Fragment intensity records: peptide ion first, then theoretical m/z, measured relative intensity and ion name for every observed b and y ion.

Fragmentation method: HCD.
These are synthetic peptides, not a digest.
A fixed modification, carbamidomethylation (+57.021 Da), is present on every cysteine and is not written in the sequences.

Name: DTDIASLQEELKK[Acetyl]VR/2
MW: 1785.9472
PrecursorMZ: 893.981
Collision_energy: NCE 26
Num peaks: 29
175.1190 19 y1
217.0819 4 b2
274.1874 19 y2
332.1089 80 b3
444.2929 39 y3
445.1929 40 b4
516.2300 32 b5
536.3115 3 y8 2+
572.3879 25 y4
592.8535 17 y9 2+
603.2620 22 b6
636.3695 63 y10 2+
671.8881 64 y11 2+
685.4719 21 y5
716.3461 10 b7
728.4301 64 y12 2+
785.9436 28 y13 2+
814.5145 29 y6
836.4674 51 y14 2+
844.4047 4 b8
943.5571 61 y7
973.4473 8 b9
1071.6157 100 y8
1102.4899 4 b10
1184.6997 47 y9
1271.7318 91 y10
1342.7689 87 y11
1513.7744 11 b13
1612.8429 13 b14

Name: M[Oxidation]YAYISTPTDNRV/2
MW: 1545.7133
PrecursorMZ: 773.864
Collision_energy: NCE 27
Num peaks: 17
274.1874 1 y2
311.1060 66 b2
382.1431 100 b3
388.2303 16 y3
503.2572 2 y4
545.2064 39 b4
604.3049 1 y5
658.2905 15 b5
701.3577 59 y6
745.3225 3 b6
802.4053 24 y7
846.3702 2 b7
889.4374 98 y8
1002.5214 49 y9
1165.5848 49 y10
1236.6219 24 y11
1399.6852 2 y12

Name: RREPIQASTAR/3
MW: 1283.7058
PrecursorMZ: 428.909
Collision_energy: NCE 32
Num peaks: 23
157.1084 19 b2 2+
175.1190 54 y1
217.6215 4 y4 2+
221.6297 50 b3 2+
246.1561 9 y2
270.1561 6 b4 2+
313.2095 21 b2
317.1694 3 y6 2+
326.6981 13 b5 2+
347.2037 14 y3
390.7274 21 b6 2+
422.2378 2 y8 2+
434.2358 57 y4
469.7620 21 b8 2+
505.2729 100 y5
520.2858 40 b9 2+
555.8044 37 b10 2+
564.8096 38 y10 2+
633.3315 84 y6
652.3889 4 b5
746.4155 9 y7
843.4683 47 y8
972.5109 5 y9

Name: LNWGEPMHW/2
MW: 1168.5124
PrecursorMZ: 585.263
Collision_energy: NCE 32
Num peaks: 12
205.0972 41 y1
228.1343 51 b2
285.6283 4 y4 2+
342.1561 83 y2
350.1496 4 y5 2+
471.7000 4 y7 2+
473.1966 6 y3
570.2493 100 y4
699.2919 7 y5
756.3134 72 y6
942.3927 68 y7
1056.4357 14 y8

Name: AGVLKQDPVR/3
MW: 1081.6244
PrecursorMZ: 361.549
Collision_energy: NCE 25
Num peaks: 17
129.0659 15 b2
175.1190 12 y1
186.1237 8 y3 2+
228.1343 8 b3
274.1874 4 y2
341.2183 1 b4
371.2401 86 y3
371.7140 43 y6 2+
428.2560 63 y7 2+
469.3133 2 b5
477.7902 24 y8 2+
486.2671 19 y4
506.3009 100 y9 2+
614.3256 47 y5
712.3988 1 b7
742.4206 15 y6
855.5047 5 y7

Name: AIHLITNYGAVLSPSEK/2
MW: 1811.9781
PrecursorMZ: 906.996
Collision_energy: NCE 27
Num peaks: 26
147.1128 3 y1
276.1554 3 y2
322.1874 100 b3
363.1874 3 y3
435.2714 82 b4
460.2402 68 y4
547.2722 41 y5
548.3555 35 b5
649.4032 13 b6
660.3563 20 y6
759.4247 10 y7
763.4461 10 b7
814.9358 55 y15 2+
830.4618 5 y8
887.4833 27 y9
926.5094 14 b8
983.5309 5 b9
1050.5466 17 y10
1054.5680 10 b10
1153.6365 14 b11
1164.5895 19 y11
1265.6372 69 y12
1353.7526 11 b13
1378.7213 57 y13
1491.8053 28 y14
1628.8643 4 y15

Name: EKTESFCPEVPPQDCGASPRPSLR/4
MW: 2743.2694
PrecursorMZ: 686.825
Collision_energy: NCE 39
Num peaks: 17
175.1190 61 y1
258.1448 15 b2
314.1823 5 y9 3+
472.2878 27 y4
480.9053 27 y13 3+
513.2562 57 y14 3+
550.7851 68 y10 2+
608.2986 36 y11 2+
672.3279 44 y12 2+
720.8542 100 y13 2+
722.3356 12 b6
769.3806 95 y14 2+
818.9149 13 y15 2+
882.3662 13 b7
931.9625 8 y17 2+
1100.5630 6 y10
1108.4615 10 b9

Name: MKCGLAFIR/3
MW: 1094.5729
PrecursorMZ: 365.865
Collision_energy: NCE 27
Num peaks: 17
175.1190 26 y1
218.1394 12 y3 2+
253.6579 3 y4 2+
260.1427 2 b2
288.2030 51 y2
295.6431 2 b5 2+
418.7260 2 y7 2+
420.1734 1 b3
435.2714 100 y3
477.1948 6 b4
482.7735 22 y8 2+
506.3085 89 y4
590.2789 6 b5
619.3926 3 y5
661.3160 3 b6
676.4141 9 y6
836.4447 11 y7

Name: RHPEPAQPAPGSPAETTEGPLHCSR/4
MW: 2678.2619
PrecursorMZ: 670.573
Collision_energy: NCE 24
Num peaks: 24
294.1673 4 b2
309.1613 2 b5 2+
344.6799 5 b6 2+
408.7092 53 b7 2+
409.2073 22 b12 3+
413.7031 1 y7 2+
457.2356 16 b8 2+
492.7541 32 b9 2+
520.2626 11 b4
565.9300 28 y16 3+
621.9600 13 y18 3+
664.6462 3 y19 3+
688.3525 11 b6
720.6761 1 y21 3+
727.8383 6 y13 2+
771.3543 2 y14 2+
799.8650 3 y15 2+
816.4111 27 b7
826.3988 2 y7
841.7275 4 y24 3+
848.3914 100 y16 2+
883.9100 4 y17 2+
932.4363 42 y18 2+
984.5010 7 b9

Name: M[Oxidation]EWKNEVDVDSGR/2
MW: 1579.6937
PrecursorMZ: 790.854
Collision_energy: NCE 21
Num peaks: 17
277.0853 14 b2
319.1725 100 y3
434.1994 14 y4
463.1646 36 b3
533.2678 79 y5
591.2595 29 b4
648.2947 29 y6
652.8151 100 y11 2+
705.3025 14 b5
747.3632 36 y7
834.3451 21 b6
876.4058 21 y8
933.4135 14 b7
990.4487 71 y9
1048.4404 79 b8
1118.5437 43 y10
1262.5358 64 b10

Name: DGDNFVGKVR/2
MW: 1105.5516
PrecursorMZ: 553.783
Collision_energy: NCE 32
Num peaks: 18
173.0557 17 b2
175.1190 19 y1
274.1874 24 y2
288.0826 22 b3
353.2239 7 y6 2+
402.1255 17 b4
402.2823 7 y3
410.2454 28 y7 2+
459.3038 99 y4
467.7589 17 y8 2+
496.2696 38 y9 2+
549.1940 25 b5
558.3722 100 y5
648.2624 3 b6
705.4406 47 y6
819.4835 22 y7
932.4472 3 b9
934.5105 6 y8

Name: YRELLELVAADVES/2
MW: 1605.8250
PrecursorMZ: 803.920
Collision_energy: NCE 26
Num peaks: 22
106.0499 4 y1
235.0925 28 y2
334.1609 14 y3
449.1878 12 y4
459.2582 19 b7 2+
508.7924 57 b8 2+
520.2249 8 y5
544.3110 48 b9 2+
562.2984 7 b4
579.8295 23 b10 2+
591.2620 19 y6
637.3430 93 b11 2+
675.3824 16 b5
686.8772 18 b12 2+
690.3304 11 y7
751.3985 15 b13 2+
917.5091 49 b7
1016.5775 100 b8
1087.6146 43 b9
1158.6517 41 b10
1273.6787 68 b11
1372.7471 36 b12